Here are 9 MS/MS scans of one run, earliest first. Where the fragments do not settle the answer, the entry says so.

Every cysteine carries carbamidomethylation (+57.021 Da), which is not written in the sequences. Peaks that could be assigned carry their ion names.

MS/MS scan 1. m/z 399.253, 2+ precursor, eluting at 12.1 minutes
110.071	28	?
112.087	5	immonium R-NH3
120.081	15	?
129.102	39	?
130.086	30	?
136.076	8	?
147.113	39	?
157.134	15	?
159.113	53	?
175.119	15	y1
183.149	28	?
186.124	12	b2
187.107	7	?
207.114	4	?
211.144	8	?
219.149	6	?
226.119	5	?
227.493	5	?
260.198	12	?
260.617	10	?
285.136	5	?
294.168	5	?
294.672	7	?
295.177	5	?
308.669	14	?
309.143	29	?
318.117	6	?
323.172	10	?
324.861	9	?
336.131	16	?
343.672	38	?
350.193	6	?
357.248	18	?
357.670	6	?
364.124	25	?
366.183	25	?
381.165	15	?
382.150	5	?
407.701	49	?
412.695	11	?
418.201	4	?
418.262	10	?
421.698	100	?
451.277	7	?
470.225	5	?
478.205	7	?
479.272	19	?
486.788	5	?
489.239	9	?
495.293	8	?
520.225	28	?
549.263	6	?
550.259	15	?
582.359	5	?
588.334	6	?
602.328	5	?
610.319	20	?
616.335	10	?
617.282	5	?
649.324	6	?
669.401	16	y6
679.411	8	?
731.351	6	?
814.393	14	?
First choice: KGVQLPR
Posterior probability: 0.75
Close rivals: anything else (0.25)

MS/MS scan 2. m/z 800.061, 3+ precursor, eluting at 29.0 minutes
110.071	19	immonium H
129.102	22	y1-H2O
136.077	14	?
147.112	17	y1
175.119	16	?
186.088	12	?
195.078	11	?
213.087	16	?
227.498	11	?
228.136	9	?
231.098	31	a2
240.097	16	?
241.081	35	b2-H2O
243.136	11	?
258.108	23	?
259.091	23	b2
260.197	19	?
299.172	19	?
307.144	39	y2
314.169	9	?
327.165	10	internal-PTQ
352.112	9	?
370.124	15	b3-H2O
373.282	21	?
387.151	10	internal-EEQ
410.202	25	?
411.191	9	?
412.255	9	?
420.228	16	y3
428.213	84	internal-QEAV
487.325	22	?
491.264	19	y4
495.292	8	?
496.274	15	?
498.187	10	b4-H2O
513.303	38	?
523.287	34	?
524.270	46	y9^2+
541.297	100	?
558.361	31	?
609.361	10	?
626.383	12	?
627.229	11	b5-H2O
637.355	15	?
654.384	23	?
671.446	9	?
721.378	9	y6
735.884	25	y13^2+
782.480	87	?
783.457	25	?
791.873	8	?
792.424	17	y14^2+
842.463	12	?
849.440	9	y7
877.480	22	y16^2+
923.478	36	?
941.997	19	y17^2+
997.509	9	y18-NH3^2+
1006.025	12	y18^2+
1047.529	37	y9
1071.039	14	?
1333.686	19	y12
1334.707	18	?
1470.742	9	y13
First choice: EEEQEAVLHGTKPTQMVALCK
Posterior probability: 0.99
Monoisotopic mass: 2397.1668 Da
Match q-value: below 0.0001

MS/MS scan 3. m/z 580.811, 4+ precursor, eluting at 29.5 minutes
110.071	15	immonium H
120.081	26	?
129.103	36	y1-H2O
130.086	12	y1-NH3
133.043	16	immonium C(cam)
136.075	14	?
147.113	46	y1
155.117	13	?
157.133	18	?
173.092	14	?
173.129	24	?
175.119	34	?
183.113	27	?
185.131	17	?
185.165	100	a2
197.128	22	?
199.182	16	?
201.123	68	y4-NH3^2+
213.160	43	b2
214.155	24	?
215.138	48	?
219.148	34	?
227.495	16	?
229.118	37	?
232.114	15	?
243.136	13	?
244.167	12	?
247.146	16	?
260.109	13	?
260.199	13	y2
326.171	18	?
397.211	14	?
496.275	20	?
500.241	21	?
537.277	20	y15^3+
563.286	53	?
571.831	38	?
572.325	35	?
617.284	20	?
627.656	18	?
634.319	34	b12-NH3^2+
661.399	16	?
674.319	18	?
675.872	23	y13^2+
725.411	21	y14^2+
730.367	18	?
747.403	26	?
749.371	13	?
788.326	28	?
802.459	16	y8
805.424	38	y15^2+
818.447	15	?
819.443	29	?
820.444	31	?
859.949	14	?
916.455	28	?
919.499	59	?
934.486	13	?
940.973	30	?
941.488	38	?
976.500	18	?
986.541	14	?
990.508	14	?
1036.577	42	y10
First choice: IVEVNGVCVEGKPHGEVVSAIK
Posterior probability: 0.90
Monoisotopic mass: 2319.2257 Da
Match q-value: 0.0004

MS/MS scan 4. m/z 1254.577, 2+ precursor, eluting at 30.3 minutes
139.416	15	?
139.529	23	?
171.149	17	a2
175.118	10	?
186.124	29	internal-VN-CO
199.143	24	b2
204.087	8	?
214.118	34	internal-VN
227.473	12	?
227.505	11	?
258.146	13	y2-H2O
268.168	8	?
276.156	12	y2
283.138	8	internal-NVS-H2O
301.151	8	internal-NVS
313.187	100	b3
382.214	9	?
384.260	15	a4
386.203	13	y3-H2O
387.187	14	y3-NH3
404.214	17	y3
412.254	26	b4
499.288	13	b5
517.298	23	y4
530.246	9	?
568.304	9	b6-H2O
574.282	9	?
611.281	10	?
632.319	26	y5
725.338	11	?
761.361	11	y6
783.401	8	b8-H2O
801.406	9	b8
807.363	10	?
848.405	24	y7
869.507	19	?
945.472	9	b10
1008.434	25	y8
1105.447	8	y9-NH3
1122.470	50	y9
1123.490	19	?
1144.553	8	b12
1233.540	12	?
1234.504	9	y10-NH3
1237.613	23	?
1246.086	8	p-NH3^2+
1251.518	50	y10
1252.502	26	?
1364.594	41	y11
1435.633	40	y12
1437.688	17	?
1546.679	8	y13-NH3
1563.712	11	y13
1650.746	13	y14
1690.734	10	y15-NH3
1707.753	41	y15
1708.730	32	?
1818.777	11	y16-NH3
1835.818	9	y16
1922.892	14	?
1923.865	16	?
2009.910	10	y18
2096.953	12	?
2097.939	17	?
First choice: VVNVSSSQGSQALENCSEDLQEK
Posterior probability: 0.99
Monoisotopic mass: 2507.1446 Da
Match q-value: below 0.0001

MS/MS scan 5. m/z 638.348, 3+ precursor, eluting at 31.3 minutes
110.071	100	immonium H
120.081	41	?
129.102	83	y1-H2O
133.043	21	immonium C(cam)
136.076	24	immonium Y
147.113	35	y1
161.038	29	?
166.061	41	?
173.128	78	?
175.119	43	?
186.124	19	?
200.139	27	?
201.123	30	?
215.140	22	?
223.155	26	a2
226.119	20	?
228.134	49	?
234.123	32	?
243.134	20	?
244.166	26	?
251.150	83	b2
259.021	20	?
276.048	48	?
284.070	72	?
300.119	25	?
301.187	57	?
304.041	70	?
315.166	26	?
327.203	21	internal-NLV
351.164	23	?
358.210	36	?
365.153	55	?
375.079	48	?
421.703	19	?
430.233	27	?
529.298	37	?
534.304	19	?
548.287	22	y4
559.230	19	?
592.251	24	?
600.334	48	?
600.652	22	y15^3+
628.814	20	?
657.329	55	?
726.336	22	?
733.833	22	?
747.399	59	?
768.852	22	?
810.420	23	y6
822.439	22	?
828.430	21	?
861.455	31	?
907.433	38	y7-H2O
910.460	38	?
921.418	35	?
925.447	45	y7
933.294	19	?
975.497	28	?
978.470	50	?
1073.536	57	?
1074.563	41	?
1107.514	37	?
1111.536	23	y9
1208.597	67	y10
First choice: LHNLVKPSVDYVCQLK
Posterior probability: 0.90
Monoisotopic mass: 1912.0241 Da
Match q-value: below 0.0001

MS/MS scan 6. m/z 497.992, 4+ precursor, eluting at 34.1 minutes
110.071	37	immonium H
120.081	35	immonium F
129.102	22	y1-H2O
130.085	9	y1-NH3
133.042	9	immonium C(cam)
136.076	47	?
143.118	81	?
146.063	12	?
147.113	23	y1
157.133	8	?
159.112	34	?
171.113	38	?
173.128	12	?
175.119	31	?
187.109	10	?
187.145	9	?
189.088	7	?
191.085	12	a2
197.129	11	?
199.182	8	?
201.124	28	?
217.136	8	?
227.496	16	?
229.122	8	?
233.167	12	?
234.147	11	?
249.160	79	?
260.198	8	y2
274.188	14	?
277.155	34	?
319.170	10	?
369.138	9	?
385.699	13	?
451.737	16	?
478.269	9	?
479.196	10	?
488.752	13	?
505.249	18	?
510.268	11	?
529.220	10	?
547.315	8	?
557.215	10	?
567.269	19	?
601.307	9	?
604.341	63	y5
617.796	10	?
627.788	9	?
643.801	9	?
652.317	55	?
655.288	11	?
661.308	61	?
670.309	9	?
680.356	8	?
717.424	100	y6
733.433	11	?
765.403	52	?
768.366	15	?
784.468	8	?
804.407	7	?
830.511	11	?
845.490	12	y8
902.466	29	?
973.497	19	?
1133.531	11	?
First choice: MSVFGHSM(ox)GGHGALICALK
Posterior probability: 0.55
Close rivals: M(ox)SVFGHSMGGHGALICALK (0.35)
Likely also present: AVSTCAHLFWSGR/3 at m/z 497.91, with b2 171.11, y1 175.12, y3 319.17, y4 505.25, y5 652.32, y6 765.40, y7 902.47, y8 973.50, y9 1133.53

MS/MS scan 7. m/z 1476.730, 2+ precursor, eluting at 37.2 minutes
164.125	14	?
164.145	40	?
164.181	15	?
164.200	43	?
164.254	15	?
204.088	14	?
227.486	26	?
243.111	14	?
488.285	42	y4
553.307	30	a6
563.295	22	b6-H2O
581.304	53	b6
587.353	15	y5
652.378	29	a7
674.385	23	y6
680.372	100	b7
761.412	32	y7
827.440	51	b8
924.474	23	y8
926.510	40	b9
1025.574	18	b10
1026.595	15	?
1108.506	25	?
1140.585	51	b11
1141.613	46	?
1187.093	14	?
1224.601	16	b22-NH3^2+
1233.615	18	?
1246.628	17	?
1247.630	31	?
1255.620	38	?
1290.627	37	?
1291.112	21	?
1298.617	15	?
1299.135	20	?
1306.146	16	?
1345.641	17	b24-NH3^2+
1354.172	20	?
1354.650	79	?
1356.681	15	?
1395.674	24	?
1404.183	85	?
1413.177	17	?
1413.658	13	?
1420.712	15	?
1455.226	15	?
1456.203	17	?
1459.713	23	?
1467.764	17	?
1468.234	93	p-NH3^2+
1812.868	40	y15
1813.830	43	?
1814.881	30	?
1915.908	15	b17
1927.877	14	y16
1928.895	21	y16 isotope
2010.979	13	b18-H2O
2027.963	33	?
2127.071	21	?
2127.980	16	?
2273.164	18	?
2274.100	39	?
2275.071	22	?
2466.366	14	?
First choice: LGATTHVFVVDCSNREEIYSSVNQVK
Posterior probability: 0.90
Monoisotopic mass: 2951.4447 Da
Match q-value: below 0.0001

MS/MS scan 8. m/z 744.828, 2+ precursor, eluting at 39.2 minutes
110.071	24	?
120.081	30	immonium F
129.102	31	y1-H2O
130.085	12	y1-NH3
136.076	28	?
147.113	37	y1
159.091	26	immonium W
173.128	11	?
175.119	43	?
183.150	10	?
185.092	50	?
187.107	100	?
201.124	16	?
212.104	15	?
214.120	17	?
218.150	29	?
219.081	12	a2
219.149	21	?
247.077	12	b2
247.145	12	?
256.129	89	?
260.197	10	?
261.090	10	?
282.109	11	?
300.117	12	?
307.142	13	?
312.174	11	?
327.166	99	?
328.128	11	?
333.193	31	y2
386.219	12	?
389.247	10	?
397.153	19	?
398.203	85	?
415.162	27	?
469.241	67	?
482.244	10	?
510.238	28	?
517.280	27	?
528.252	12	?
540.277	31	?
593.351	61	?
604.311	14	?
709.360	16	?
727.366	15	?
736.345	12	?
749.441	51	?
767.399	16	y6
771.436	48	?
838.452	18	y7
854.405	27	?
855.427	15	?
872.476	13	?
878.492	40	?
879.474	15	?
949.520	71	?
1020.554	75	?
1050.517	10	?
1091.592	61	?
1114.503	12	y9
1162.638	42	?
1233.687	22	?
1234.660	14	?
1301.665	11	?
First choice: MDQEM(ox)ATSFVWK
Posterior probability: 0.90
Monoisotopic mass: 1487.6425 Da
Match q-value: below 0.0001

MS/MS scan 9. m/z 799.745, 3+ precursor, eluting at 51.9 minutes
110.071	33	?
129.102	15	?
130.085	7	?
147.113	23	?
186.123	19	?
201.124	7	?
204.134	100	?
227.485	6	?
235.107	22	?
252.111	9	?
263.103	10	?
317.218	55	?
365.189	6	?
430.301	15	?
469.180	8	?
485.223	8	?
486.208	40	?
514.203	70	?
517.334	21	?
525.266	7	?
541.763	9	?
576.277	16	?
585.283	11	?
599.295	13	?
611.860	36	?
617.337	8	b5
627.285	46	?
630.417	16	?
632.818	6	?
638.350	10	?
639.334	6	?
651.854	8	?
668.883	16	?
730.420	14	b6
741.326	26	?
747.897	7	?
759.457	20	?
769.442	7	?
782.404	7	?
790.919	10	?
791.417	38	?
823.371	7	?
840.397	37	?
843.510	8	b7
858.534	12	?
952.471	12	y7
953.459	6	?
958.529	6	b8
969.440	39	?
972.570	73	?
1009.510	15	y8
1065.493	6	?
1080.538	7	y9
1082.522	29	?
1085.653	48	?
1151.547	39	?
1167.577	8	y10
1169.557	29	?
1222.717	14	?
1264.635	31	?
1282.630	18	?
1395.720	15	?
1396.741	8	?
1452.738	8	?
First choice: RDVVFLIDGSQSAGPEFQYIR
Posterior probability: 0.90
Monoisotopic mass: 2396.2125 Da
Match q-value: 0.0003

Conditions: Biological source: Bos taurus. The proteins had been digested by trypsin. The spectra come from Q Exactive HF, and fragmentation was by HCD.